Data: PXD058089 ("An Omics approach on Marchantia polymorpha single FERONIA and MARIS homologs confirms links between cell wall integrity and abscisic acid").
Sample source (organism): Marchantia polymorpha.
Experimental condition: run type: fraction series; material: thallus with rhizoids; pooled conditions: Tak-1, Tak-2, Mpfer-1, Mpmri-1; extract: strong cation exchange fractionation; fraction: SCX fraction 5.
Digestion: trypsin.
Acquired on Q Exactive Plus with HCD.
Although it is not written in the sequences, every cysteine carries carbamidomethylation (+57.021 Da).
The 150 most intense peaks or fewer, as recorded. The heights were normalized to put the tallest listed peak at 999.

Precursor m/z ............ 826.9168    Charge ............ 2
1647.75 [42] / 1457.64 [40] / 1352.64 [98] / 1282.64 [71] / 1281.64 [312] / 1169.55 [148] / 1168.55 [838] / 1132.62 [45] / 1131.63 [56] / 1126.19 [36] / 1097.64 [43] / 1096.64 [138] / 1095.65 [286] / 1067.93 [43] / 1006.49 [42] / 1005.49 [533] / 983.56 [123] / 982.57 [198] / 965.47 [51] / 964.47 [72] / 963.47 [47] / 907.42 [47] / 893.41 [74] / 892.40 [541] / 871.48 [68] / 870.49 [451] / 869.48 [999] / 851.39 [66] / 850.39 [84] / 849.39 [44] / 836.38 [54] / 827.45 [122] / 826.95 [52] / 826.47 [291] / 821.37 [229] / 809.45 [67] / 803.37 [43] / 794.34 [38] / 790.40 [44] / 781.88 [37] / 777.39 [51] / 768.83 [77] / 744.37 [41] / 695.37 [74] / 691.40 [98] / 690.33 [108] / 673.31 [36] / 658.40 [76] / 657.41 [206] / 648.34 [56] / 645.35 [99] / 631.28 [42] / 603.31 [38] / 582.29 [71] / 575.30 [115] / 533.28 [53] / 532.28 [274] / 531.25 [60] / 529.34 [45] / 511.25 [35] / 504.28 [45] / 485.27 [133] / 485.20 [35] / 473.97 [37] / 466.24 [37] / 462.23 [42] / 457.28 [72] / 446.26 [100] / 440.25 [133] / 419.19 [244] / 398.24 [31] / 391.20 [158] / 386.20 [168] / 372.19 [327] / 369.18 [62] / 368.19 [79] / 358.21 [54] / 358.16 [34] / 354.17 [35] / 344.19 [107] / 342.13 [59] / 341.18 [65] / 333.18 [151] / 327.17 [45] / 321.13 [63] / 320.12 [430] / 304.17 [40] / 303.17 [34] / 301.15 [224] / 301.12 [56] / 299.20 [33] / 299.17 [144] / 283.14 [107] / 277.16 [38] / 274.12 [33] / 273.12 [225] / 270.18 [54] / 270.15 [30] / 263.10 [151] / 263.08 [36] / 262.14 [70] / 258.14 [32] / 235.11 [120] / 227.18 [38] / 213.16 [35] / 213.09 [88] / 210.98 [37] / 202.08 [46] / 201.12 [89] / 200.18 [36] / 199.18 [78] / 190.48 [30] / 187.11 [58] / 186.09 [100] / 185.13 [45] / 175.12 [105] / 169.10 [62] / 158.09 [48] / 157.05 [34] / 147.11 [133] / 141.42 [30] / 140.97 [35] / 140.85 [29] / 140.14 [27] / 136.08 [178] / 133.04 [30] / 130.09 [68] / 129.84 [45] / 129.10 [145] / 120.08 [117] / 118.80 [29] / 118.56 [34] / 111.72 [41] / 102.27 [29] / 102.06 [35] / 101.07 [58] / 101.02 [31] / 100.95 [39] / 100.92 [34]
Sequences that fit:
1) VSNALYLAMDELADK (0.99)
Chemical formula: C72H117N17O25S
Error: +3.8 ppm
Explained intensity: 40%
Bonds covered: 13 of 14
Order not fixed by the main ion series: V1-S2
Fragment ions: 1168.55 = y10 | 892.40 = y8 | 1005.49 = y9 | 372.19 = b4 | 1281.64 = y11 | 821.37 = y7 | 273.12 = int. SNA | 301.15 = b3 | 136.08 = immonium Y | 386.20 = int. SNAL | 333.18 = y3 | 1169.55 = y10 M+1 | 129.10 = y1-18 | 299.17 = int. NAL | 147.11 = y1 | 485.27 = b5 | 575.30 = y5 | 690.33 = y6 | 283.14 = b3-18 | 344.19 = a4 | 446.26 = y4 | 893.41 = y8 M+1 | 457.28 = a5 | 1282.64 = y11 M+1 | 262.14 = y2 | 130.09 = y1-17 | 169.10 = b2-18 | 187.11 = b2 | 648.34 = b6 | 1006.49 = y9 M+1 | 462.23 = int. NALY | 673.31 = y6-17 | 102.06 = immonium E | 354.17 = b4-18 | 358.16 = int. DEL | 274.12 = int. SNA M+1